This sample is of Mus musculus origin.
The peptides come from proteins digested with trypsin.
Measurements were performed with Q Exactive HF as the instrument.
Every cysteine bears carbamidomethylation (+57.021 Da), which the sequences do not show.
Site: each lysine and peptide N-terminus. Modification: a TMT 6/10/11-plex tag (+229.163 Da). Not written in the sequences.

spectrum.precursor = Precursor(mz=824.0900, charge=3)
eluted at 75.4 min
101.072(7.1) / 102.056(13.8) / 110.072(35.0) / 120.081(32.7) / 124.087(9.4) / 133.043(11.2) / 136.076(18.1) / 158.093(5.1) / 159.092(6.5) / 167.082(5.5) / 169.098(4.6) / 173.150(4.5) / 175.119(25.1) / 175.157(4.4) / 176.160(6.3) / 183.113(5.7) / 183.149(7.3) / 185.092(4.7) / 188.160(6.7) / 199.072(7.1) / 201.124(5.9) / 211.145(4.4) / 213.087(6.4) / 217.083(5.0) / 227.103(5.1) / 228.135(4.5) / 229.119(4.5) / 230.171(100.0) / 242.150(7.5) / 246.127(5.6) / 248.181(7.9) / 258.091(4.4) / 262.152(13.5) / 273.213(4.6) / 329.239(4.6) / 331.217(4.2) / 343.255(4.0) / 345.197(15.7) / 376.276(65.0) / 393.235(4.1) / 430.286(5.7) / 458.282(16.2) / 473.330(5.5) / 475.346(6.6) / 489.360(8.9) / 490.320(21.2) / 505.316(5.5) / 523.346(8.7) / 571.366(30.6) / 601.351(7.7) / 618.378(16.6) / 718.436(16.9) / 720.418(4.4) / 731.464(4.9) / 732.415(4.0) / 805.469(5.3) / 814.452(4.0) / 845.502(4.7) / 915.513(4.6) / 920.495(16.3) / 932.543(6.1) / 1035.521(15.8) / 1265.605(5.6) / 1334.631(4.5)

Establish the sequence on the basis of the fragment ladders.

Precursor (3+) at m/z 824.0900: neutral mass 2469.248 Da.

y ladder, starting at 19.018 for water plus a proton, read from the C-terminus:
y1 376.276: +357.258 = K(+229.16)
y2 490.320: +114.044 = N
y3 618.378: +128.058 = Q
y4 731.464: +113.086 = L/I
y5 845.502: +114.038 = N
y6 932.543: +87.041 = S
The last y ion falls 1537.71 short of MH+, which corresponds to unidentified residues

b ions read from the N-terminal end; the starting point is a proton (1.007):
b1 345.197: +344.190 = D with the terminal +229.16
b2 458.282: +113.085 = L/I
b3 571.366: +113.084 = L/I
b4 718.436: +147.070 = F
b5 805.469: +87.033 = S
b6 920.495: +115.026 = D
b7 1035.521: +115.026 = D
b9 1265.605: +230.084 = a mass that would fit E + T

From b 1265.605, y 932.543 and the neutral mass: 273.11 = a mass that would fit C(+57.02) + L/I, or S + W

What the steps support is DLLFSDD<gap 230.084><gap 273.11>SNLQNK; they leave the rest open. L stands for leucine or isoleucine, which have the same mass.

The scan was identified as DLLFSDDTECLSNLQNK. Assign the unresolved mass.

Gap 230.084 -> TE (230.090)
Gap 273.11 -> C[+57.0215]L (273.115)
The whole peptide comes to 2469.246 Da, against 2469.248 measured.

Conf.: 99%
Marked peaks: Q immonium 101.07 | E immonium 102.06 | F immonium 120.08 | C(cam) immonium 133.04 | LS-18 internal 183.11 | DT-18 internal 199.07 | LS internal 201.12 | DT internal 217.08 | NL internal 228.14 | intact tag 230.17 | LQ internal 242.15 | b1 345.20 | y1 376.28 | a2 430.29 | b2 458.28 | y2 490.32 | b3 571.37 | y3-17 601.35 | y3 618.38 | b4 718.44 | y4 731.46 | b5 805.47 | y5 845.50 | y6-17 915.51 | b6 920.50 | y6 932.54 | b7 1035.52 | b9 1265.61